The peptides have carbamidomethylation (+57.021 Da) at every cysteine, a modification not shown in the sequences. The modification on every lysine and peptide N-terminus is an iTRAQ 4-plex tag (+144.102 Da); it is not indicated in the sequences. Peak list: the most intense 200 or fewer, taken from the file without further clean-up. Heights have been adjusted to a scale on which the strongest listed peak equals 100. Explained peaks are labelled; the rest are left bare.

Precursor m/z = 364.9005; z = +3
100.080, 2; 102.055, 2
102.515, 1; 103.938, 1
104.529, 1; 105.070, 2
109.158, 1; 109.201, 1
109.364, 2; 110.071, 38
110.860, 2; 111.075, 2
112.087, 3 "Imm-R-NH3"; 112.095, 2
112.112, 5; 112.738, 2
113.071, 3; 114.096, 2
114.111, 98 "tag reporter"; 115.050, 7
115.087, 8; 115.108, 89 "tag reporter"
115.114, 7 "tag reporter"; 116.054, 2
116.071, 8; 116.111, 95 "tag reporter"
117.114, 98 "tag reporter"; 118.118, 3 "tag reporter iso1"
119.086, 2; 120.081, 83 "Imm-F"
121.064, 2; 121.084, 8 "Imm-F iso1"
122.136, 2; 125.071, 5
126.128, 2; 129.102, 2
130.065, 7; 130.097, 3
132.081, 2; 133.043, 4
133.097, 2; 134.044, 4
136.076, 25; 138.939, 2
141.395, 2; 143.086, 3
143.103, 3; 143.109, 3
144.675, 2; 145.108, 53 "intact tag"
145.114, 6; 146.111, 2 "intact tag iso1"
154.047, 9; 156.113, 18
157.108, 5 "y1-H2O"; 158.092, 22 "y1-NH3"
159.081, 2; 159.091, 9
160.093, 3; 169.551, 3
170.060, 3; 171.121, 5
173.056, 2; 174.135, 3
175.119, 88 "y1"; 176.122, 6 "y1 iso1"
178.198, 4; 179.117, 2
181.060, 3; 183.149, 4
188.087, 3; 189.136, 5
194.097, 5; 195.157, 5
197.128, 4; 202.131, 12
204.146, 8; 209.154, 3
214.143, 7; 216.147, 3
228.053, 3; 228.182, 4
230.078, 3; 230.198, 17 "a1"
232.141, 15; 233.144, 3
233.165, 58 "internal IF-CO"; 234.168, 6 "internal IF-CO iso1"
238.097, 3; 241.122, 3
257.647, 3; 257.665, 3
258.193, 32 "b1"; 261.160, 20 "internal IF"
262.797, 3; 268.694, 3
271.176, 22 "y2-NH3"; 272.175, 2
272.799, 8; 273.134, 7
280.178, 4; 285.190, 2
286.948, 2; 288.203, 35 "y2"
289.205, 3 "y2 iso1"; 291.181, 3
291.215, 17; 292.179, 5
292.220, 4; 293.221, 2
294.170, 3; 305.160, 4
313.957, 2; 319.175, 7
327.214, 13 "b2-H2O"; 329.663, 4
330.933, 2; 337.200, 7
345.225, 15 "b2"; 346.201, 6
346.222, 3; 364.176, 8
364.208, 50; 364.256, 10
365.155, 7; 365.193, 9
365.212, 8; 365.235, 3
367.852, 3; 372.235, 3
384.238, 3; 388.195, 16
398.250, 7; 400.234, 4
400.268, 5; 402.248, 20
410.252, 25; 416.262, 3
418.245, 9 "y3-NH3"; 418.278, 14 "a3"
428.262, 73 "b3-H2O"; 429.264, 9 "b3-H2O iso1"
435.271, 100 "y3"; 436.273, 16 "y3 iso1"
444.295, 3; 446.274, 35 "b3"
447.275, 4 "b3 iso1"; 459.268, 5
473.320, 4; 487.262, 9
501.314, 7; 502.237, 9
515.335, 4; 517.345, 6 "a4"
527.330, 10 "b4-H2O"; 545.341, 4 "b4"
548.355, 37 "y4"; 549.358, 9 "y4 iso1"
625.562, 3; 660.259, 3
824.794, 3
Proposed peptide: LSTVIFIR
Chance of being right: 99%
Modified residues: only the fixed ones
Elemental formula: C49[13C]3H89N12[15N]O12
Monoisotopic mass: 1091.6825 Da
Precursor error: -2.6 ppm
Share of listed intensity explained: 64%
Bond coverage: 7 of 7
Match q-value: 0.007
Taxon: Mus musculus
Neutral mass: 1091.680 Da

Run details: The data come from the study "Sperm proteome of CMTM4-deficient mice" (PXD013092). Sampled organism(s): Mus musculus. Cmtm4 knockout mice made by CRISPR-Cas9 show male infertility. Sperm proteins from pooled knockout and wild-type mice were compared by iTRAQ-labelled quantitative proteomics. Protease: trypsin. Instrument for these spectra: Q Exactive.